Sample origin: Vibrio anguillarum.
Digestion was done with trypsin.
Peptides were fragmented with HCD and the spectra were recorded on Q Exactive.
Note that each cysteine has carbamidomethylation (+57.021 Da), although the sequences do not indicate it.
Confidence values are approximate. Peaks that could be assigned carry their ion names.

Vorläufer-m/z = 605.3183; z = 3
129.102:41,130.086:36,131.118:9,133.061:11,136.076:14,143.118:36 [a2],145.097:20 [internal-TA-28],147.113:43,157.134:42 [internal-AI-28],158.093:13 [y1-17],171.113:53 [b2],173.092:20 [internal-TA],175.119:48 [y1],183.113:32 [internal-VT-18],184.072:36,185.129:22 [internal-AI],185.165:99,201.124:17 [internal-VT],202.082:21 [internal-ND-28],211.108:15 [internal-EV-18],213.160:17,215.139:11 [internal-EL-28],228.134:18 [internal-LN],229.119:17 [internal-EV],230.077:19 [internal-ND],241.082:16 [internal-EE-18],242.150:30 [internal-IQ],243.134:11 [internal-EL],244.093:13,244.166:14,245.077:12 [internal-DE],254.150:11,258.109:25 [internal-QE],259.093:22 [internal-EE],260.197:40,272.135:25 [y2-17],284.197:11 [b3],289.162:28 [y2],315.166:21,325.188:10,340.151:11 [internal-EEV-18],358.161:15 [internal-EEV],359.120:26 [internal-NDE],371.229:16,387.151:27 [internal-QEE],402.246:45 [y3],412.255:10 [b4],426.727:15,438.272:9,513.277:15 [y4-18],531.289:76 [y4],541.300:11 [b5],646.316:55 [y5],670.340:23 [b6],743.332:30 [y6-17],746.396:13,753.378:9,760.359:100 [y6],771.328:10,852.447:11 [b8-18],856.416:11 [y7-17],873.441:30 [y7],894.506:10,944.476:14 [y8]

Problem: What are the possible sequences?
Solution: VAIQEEVTALNDELNR (99%)